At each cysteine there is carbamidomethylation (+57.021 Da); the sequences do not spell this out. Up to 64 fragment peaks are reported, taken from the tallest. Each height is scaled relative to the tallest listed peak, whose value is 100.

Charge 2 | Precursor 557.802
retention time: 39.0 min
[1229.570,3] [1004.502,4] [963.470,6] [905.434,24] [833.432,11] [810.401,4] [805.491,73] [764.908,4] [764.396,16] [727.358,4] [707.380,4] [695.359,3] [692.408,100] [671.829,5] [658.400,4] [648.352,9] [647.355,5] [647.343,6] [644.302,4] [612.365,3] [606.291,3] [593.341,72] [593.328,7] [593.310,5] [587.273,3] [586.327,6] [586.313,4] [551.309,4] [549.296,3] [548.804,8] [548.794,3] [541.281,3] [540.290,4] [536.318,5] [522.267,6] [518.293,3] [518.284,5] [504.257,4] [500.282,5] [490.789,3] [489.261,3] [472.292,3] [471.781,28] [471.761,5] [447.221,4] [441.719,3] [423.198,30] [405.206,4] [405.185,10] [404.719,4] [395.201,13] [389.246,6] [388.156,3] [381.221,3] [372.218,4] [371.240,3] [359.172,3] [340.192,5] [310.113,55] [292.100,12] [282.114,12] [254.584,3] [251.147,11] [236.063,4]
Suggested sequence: GDHLVGFTLR
Posterior probability: 99%
Other possibilities: none close
Modifications: none; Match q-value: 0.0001; Source protein: 3-ketoacyl-CoA thiolase (NEF87_001314, A0ABY6HRC0); Location: 35-44; Neutral mass: 1113.589 Da
Fragment ions:
* 389.246 = y3
* 536.318 = y4
* 593.341 = y5
* 692.408 = y6
* 805.491 = y7
* 471.781 = y8++
* 310.113 = b3
* 423.198 = b4
* 522.267 = b5
* 371.240 = y3-H2O
* 292.100 = b3-H2O
* 405.185 = b4-H2O
* 504.257 = b5-H2O
* 395.201 = a4
* 548.794 = parent-H2O++
* 549.296 = parent-NH3++

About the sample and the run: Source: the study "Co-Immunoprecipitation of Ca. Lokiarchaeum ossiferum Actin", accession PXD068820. Species: Candidatus Lokiarchaeum ossiferum. Experimental condition: material: formaldehyde-crosslinked cell lysate; treatment: anti-Lokiactin antibody pull-down; extract: immunoprecipitation, on-bead digest. Proteins were subjected to digestion with trypsin. These spectra were measured on timsTOF HT.